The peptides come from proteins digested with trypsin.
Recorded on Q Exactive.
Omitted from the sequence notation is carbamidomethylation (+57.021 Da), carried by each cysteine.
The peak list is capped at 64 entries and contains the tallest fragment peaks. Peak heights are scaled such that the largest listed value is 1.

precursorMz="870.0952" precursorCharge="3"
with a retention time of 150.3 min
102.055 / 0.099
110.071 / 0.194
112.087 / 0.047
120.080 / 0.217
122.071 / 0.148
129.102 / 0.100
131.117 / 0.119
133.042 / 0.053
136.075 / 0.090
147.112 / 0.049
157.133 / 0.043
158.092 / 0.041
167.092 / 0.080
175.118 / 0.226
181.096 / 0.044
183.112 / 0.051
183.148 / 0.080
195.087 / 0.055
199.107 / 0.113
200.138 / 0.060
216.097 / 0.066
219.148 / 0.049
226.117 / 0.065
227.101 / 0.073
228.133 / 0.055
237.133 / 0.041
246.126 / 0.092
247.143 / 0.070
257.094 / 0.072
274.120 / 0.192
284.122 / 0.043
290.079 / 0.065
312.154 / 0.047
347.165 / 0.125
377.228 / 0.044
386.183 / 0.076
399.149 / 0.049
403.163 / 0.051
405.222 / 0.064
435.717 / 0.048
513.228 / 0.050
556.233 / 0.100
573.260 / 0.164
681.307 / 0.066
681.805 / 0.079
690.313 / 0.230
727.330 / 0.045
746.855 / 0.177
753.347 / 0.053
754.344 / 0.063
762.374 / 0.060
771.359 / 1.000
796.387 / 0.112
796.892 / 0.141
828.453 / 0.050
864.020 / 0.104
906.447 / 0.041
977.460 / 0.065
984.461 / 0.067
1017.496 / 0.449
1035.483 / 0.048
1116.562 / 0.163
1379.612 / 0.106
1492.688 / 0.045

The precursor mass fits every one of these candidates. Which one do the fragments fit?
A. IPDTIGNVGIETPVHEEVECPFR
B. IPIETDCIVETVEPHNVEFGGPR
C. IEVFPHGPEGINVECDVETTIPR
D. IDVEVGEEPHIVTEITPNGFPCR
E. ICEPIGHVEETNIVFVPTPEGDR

Answer: E, ICEPIGHVEETNIVFVPTPEGDR.

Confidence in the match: high
Annotation: 175.118: y1; 347.165: y3; 573.260: y5; 771.359: y7; 386.183: y7++; 435.717: y8++; 1017.496: y9; 1116.562: y10; 274.120: b2; 403.163: b3; 906.447: b8; 1035.483: b9; 1379.612: b12; 690.313: b12++; 746.855: b13++; 796.387: b14++; 158.092: y1-NH3; 556.233: y5-NH3; 753.347: y7-H2O; 681.307: b12-H2O++; 681.805: b12-NH3++; 246.126: a2; 167.092: internal-GH-CO; 181.096: internal-PT-H2O; 195.087: internal-GH; 199.107: internal-PT; 200.138: internal-NI-CO; 216.097: internal-TN; 219.148: internal-VF-CO; 227.101: internal-EP; 228.133: internal-NI; 237.133: internal-HV; 247.143: internal-VF; 284.122: internal-PEG; 290.079: internal-CE; 399.149: internal-PEGD; 405.222: internal-PIGH; 102.055: immonium E; 110.071: immonium H; 112.087: immonium R-NH3; 120.080: immonium F; 133.042: immonium C(cam); 796.892: b14++ M+1